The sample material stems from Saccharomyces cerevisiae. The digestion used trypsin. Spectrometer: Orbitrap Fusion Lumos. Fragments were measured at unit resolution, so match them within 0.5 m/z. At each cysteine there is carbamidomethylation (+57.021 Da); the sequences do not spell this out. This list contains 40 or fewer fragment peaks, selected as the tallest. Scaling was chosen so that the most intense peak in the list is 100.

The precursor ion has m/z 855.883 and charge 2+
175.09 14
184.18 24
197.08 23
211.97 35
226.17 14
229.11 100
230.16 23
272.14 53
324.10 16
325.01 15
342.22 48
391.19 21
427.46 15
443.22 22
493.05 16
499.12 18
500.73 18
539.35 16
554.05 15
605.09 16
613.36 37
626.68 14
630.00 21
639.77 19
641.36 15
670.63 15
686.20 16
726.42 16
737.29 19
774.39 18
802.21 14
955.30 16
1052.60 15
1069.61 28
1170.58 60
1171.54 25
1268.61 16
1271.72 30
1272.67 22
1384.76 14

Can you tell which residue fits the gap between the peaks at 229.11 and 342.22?
Peak-to-peak difference 113.11; matches leucine or isoleucine (L/I), residue mass 113.08.

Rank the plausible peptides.
1) NNITTDNNINSAS(+79.97)PR (95%)
2) NNITTDNNINS(+79.97)ASPR (5%)

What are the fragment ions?
- y1, 175.09
- b2-NH3, 211.97
- b2, 229.11
- y2, 272.14
- b3-H2O, 324.10
- b3, 342.22
- b4, 443.22
- y6-H3PO4, 613.36
- b6-H2O, 641.36
- y7-H3PO4, 726.42
- y9, 1052.60
- y10-H3PO4, 1069.61
- y11-H3PO4, 1170.58
- y11-H3PO4+i, 1171.54
- y11, 1268.61
- y12-H3PO4, 1271.72
- y13-H3PO4, 1384.76

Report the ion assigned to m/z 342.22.
That peak, m/z 342.22, is b3: the first 3 residues (NNI), charge 1+.

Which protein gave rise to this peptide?
Transcriptional regulatory protein ASH1 (ASH1, P34233), residues 44 to 58.

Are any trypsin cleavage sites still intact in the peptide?
No missed sites.